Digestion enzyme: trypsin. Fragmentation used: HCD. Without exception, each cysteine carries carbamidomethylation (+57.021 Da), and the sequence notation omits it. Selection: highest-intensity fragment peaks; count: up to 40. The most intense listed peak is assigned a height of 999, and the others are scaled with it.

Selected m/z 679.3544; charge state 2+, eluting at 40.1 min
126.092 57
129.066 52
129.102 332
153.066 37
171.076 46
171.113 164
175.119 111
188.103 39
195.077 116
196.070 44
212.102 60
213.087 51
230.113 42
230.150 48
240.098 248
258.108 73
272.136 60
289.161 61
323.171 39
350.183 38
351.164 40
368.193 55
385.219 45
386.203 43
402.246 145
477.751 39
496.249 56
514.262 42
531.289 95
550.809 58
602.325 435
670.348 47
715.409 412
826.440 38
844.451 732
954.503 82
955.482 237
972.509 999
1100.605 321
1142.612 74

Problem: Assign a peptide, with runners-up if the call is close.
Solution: (+42.01)-NTKQEIAEINR, probability 0.99

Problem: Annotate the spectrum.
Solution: 129.066 [a1] | 175.119 [y1] | 230.113 [a2] | 230.150 [int TK] | 240.098 [b2-H2O] | 258.108 [b2] | 272.136 [y2-NH3] | 289.161 [y2] | 368.193 [b3-H2O] | 385.219 [y3-NH3] | 386.203 [b3] | 402.246 [y3] | 477.751 [y8-H2O++] | 496.249 [b4-H2O] | 514.262 [b4] | 531.289 [y4] | 550.809 [y9++] | 602.325 [y5] | 670.348 [precursor-H2O++] | 715.409 [y6] | 826.440 [y7-H2O] | 844.451 [y7] | 954.503 [y8-H2O] | 955.482 [y8-NH3] | 972.509 [y8] | 1100.605 [y9]